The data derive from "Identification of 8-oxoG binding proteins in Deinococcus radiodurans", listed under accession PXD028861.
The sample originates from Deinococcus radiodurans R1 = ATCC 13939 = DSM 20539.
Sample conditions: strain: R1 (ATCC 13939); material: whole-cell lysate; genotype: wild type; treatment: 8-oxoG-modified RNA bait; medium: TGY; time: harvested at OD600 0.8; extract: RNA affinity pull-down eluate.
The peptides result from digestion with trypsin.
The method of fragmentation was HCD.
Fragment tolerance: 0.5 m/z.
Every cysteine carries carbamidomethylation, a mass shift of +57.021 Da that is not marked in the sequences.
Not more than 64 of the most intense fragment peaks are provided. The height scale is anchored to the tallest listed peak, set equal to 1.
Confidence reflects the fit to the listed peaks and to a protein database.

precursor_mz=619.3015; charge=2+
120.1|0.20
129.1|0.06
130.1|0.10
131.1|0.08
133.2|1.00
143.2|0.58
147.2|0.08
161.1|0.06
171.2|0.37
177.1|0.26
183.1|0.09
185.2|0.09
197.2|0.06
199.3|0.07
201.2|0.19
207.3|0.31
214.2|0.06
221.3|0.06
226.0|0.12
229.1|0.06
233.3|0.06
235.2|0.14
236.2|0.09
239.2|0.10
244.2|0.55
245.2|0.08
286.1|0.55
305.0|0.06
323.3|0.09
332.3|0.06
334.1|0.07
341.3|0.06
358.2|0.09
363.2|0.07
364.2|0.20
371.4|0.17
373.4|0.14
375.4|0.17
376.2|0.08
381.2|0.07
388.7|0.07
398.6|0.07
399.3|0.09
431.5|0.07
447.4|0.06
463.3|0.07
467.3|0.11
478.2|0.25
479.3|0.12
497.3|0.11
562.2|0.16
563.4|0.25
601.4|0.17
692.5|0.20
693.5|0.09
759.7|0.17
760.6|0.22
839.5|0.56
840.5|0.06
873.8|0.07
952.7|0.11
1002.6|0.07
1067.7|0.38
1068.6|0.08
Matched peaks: 120.1 immonium F | 130.1 y1-NH3 | 143.2 a2 | 147.2 y1 | 171.2 b2 | 244.2 y2 | 286.1 b3 | 358.2 y3-NH3 | 371.4 a4 | 375.4 y3 | 399.3 b4 | 563.4 y5 | 692.5 y6 | 693.5 y6 M+1 | 839.5 y7 | 840.5 y7 M+1 | 952.7 y8 | 1067.7 y9 | 1068.6 y9 M+1
Likeliest peptide: AVDIFEGMMPK [firm]
Mods: none
Monoisotopic mass: 1236.5883 Da
Matched intensity: 45%
Bond coverage: 8 of 10
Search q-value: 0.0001
Protein: DNA-directed RNA polymerase subunit beta (rpoB, Q9RVV9)
Location: 1148-1158
Protein's organism: Deinococcus radiodurans
Stretches of unproven order: A1-V2, G7-M8